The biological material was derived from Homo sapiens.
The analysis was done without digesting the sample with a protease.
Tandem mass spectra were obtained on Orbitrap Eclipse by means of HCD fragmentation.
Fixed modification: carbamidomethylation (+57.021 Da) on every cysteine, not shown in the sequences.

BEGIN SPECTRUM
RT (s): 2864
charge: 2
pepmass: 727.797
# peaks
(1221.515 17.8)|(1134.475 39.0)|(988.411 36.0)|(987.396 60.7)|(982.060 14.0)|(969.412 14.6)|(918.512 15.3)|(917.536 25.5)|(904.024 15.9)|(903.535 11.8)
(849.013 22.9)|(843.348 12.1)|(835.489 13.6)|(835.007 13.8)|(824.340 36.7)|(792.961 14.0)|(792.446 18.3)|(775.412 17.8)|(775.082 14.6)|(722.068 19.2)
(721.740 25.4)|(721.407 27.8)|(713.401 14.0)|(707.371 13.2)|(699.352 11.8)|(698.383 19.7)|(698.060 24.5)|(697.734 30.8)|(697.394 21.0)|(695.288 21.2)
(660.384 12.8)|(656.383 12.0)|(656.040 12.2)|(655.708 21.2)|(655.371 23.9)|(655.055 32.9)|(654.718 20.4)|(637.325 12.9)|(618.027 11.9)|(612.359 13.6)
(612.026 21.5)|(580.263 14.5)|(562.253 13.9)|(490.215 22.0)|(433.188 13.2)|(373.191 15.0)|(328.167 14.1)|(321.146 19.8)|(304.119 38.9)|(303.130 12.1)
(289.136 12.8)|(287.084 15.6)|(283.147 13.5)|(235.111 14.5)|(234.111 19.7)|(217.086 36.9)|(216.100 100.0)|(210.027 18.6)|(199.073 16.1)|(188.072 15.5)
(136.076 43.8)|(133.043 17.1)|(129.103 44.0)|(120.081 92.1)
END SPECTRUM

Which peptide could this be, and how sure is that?
GSCKFDEYFSQS [99%]

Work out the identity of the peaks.
216.10 y2-18
120.08 Imm-F
987.40 b8
136.08 Imm-Y
1134.48 b9
304.12 y3-17
217.09 y2-17
824.34 b7
695.29 b6
321.15 y3
234.11 y2
1221.52 b10
287.08 b3-18
580.26 b5
562.25 b5-18
433.19 b4
303.13 y3-18

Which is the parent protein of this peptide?
Lactotransferrin (LTF, P02788), residues 500 to 511.